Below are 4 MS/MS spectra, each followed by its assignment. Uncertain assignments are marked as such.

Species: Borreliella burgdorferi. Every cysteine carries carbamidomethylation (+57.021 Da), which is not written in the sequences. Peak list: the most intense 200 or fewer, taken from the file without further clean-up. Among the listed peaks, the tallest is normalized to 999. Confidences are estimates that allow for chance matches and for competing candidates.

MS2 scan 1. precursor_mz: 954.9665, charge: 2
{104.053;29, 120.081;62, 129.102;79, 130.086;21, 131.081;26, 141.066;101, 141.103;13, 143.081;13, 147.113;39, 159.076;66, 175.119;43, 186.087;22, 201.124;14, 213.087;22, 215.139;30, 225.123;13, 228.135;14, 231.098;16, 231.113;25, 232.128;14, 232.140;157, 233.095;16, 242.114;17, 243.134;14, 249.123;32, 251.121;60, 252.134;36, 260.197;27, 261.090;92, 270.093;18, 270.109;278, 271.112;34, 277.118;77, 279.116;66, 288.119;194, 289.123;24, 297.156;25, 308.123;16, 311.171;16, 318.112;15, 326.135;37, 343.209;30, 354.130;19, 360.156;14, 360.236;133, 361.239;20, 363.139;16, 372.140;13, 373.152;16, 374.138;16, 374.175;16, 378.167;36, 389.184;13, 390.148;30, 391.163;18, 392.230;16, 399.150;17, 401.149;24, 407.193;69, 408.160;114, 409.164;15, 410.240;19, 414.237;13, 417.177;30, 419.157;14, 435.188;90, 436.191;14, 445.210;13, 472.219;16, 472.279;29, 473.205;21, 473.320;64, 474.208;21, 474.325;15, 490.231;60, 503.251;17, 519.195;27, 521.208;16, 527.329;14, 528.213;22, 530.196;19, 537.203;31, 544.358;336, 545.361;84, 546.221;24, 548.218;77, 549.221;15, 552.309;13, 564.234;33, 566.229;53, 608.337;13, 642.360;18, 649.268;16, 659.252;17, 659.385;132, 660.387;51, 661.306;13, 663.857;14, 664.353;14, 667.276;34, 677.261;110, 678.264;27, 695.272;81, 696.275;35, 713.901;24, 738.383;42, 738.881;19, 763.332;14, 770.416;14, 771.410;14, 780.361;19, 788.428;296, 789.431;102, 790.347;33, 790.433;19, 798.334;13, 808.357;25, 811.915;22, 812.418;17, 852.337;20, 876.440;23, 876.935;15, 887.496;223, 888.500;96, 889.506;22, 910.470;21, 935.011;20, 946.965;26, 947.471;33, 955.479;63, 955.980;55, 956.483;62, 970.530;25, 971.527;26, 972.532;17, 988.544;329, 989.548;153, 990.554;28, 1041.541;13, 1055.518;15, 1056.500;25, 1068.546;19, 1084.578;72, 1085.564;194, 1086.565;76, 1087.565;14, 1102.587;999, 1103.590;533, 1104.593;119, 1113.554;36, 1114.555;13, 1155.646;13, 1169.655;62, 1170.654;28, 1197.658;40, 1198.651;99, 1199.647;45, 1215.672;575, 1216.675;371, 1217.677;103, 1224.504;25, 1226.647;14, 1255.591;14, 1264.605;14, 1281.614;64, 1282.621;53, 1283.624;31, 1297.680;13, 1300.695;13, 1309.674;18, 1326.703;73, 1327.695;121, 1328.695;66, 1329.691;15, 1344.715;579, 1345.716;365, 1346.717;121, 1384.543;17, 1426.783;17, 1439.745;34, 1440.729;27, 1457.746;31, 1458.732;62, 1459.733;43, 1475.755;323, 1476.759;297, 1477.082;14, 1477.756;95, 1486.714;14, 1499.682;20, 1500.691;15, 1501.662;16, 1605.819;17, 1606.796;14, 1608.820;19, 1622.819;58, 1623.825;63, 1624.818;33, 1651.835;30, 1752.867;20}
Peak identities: -
Best hit: no confident match

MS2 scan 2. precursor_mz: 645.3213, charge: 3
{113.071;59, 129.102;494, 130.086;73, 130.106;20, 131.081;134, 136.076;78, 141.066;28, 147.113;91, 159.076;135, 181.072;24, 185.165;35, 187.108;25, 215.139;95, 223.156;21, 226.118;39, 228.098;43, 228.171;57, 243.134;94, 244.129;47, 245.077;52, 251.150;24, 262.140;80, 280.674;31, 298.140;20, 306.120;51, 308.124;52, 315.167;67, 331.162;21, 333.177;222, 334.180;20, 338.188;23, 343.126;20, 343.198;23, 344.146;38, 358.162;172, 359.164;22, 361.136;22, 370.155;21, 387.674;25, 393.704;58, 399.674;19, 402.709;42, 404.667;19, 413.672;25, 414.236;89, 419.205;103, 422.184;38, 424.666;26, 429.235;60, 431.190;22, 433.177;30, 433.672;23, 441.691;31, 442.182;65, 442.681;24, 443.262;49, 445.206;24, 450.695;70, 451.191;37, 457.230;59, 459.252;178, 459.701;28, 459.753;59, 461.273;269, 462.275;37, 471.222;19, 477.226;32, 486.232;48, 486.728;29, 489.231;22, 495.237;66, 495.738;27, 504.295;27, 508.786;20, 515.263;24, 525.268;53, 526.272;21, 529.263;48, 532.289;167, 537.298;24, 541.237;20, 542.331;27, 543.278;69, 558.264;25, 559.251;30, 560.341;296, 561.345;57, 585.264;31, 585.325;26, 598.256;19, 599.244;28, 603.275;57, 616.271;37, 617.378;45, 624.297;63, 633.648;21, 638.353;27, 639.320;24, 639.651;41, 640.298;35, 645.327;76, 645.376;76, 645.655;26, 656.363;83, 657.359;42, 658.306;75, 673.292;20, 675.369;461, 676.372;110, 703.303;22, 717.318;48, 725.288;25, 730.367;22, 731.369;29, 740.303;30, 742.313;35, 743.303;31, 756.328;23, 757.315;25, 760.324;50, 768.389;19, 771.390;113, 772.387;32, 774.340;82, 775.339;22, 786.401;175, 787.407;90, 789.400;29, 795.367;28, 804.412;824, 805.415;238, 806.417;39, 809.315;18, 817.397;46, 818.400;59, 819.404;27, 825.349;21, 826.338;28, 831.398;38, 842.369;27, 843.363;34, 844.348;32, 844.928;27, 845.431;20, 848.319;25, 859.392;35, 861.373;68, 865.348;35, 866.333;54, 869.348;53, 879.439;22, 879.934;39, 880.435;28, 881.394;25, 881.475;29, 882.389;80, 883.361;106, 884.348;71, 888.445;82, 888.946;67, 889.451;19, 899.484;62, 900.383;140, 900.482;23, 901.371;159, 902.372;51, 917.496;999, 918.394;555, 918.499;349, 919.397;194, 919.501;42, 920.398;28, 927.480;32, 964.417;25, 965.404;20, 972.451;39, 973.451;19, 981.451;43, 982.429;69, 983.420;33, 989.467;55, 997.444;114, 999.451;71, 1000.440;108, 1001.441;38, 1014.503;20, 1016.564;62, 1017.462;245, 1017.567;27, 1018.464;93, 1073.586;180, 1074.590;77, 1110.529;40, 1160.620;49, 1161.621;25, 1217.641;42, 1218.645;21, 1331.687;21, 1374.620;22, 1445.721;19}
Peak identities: -
Best hit: unassigned

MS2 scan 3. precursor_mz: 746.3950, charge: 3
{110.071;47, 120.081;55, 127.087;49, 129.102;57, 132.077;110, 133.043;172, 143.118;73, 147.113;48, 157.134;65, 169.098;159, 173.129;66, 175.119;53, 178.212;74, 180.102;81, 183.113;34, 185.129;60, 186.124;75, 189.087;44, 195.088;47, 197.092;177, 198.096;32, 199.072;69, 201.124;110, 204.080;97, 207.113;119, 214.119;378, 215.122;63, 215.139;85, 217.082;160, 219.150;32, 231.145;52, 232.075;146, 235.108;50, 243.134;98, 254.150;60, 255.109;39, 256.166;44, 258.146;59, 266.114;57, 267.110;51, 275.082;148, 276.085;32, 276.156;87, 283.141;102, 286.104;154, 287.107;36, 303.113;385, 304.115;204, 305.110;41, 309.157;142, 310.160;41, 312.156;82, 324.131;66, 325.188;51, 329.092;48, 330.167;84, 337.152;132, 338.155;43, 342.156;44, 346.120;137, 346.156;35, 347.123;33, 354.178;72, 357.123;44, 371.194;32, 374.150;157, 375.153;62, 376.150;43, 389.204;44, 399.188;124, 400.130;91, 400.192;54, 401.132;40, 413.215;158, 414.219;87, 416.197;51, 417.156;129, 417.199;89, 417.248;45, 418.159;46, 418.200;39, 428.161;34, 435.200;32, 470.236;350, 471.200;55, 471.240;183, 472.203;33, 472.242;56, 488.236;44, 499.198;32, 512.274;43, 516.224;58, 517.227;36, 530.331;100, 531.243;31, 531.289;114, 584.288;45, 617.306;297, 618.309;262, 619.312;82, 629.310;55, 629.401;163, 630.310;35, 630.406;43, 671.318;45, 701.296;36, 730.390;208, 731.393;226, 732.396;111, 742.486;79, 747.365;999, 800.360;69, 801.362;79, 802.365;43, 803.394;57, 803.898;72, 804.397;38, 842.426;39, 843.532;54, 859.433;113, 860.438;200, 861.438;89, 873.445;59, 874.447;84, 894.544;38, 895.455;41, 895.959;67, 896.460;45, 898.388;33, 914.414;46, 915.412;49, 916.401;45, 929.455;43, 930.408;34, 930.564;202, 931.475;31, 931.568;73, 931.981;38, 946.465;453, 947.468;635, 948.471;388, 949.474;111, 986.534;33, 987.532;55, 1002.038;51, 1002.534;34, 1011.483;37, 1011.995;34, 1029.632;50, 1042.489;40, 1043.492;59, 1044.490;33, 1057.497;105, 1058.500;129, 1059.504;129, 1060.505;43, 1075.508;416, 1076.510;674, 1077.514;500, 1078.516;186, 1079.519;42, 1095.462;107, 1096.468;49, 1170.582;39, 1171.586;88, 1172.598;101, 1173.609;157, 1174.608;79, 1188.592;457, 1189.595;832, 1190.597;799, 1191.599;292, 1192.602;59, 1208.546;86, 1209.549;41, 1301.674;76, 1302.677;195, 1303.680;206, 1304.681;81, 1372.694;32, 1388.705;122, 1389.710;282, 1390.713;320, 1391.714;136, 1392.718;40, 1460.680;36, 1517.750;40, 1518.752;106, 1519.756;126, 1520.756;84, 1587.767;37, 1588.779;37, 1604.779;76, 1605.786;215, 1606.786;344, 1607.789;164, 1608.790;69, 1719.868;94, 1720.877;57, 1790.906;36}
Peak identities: -
Best hit: no reliable match

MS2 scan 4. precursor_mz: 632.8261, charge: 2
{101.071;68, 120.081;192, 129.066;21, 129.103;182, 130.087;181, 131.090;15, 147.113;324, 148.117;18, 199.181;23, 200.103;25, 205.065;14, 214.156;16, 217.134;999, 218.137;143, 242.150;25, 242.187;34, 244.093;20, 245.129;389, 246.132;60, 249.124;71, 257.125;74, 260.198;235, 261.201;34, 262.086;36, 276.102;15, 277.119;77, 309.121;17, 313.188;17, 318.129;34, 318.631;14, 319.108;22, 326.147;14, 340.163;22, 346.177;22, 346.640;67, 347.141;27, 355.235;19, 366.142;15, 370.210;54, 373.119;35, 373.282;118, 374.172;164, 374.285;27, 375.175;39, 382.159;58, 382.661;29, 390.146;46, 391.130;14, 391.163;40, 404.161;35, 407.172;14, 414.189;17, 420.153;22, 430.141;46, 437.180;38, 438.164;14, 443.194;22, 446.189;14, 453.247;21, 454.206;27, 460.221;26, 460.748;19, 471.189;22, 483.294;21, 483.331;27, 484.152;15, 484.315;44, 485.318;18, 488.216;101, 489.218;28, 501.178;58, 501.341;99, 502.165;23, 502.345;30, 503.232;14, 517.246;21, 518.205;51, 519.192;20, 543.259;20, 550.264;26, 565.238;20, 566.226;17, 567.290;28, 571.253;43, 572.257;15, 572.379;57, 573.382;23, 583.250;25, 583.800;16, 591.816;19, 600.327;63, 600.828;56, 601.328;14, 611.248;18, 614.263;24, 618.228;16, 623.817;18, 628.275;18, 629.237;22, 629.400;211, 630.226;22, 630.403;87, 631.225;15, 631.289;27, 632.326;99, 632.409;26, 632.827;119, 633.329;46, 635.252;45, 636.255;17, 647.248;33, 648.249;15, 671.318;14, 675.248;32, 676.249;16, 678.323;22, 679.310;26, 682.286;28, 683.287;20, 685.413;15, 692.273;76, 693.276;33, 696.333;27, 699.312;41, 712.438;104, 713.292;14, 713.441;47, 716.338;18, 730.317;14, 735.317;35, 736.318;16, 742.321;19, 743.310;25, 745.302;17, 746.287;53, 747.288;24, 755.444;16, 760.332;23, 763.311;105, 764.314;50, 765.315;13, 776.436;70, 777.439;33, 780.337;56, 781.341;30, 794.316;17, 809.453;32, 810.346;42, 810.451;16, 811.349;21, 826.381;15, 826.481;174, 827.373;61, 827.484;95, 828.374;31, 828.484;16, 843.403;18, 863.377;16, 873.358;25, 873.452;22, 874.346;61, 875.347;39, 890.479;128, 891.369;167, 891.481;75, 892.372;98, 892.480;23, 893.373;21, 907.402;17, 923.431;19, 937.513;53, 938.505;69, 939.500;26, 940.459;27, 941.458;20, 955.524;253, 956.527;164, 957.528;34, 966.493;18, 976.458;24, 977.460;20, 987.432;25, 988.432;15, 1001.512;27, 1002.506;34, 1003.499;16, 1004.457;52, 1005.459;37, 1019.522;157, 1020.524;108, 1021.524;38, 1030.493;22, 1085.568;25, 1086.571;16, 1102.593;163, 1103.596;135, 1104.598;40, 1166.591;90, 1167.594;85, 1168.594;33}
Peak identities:
147.11  y1 +K
260.20  y2 +L
373.28  y3 +L
501.34  y4 +Q
572.38  y5 +A
629.40  y6 +G
776.44  y7 +M(ox)
890.48  y8 +N
1019.52  y9 +E
1166.59  y10 +F
583.80  y10++
245.13  b2 +PF
374.17  b3 +E
488.22  b4 +N
635.25  b5 +M(ox)
692.27  b6 +G
763.31  b7 +A
891.37  b8 +Q
1004.46  b9 +L
129.10  y1-H2O
130.09  y1-NH3
242.19  y2-H2O
483.33  y4-H2O
484.32  y4-NH3
712.44  y7-CH4SO
826.48  y8-CH4SO
873.45  y8-NH3
955.52  y9-CH4SO
1001.51  y9-H2O
1102.59  y10-CH4SO
471.19  b4-NH3
571.25  b5-CH4SO
618.23  b5-NH3
628.28  b6-CH4SO
675.25  b6-NH3
699.31  b7-CH4SO
745.30  b7-H2O
746.29  b7-NH3
827.37  b8-CH4SO
873.36  b8-H2O
874.35  b8-NH3
940.46  b9-CH4SO
987.43  b9-NH3
217.13  a2
346.18  a3
460.22  a4
735.32  a7
863.38  a8
976.46  a9
600.33  p-CH4SO++
623.82  p-NH3++
632.33  p++
129.07  int(GA)
200.10  int(AQ)
205.07  int(M(ox)G)
214.16  int(QL-CO)
242.15  int(QL)
244.09  int(EN)
249.12  int(FE-CO)
257.13  int(GAQ)
262.09  int(NM(ox))
276.10  int(M(ox)GA)
277.12  int(FE)
313.19  int(AQL)
319.11  int(NM(ox)G)
355.24  int(QLL)
370.21  int(GAQL)
373.12  int(ENM(ox)-H2O)
390.15  int(NM(ox)GA)
391.13  int(ENM(ox))
391.16  int(FEN)
404.16  int(M(ox)GAQ)
101.07  immonium Q
120.08  immonium F
131.09  y1-NH3 13C
148.12  y1 13C
218.14  a2 13C
246.13  b2 13C
261.20  y2 13C
374.29  y3 13C
375.18  b3 13C
485.32  y4-NH3 13C
489.22  b4 13C
502.35  y4 13C
572.26  b5-CH4SO 13C
573.38  y5 13C
600.83  p-CH4SO++ 13C
601.33  p-CH4SO++ 13C2
630.40  y6 13C
632.83  p++ 13C
633.33  p++ 13C2
636.26  b5 13C
676.25  b6-NH3 13C
693.28  b6 13C
713.44  y7-CH4SO 13C
736.32  a7 13C
747.29  b7-NH3 13C
764.31  b7 13C
765.32  b7 13C2
777.44  y7 13C
827.48  y8-CH4SO 13C
828.37  b8-CH4SO 13C
828.48  y8-CH4SO 13C2
875.35  b8-NH3 13C
891.48  y8 13C
892.37  b8 13C
892.48  y8 13C2
893.37  b8 13C2
941.46  b9-CH4SO 13C
956.53  y9-CH4SO 13C
957.53  y9-CH4SO 13C2
977.46  a9 13C
988.43  b9-NH3 13C
1002.51  y9-H2O 13C
1003.50  y9-H2O 13C2
1005.46  b9 13C
1020.52  y9 13C
1021.52  y9 13C2
1103.60  y10-CH4SO 13C
1104.60  y10-CH4SO 13C2
1167.59  y10 13C
1168.59  y10 13C2
Best hit: PFENM(ox)GAQLLK with an M+1 precursor [99%]
Calculated mass: 1262.6329 Da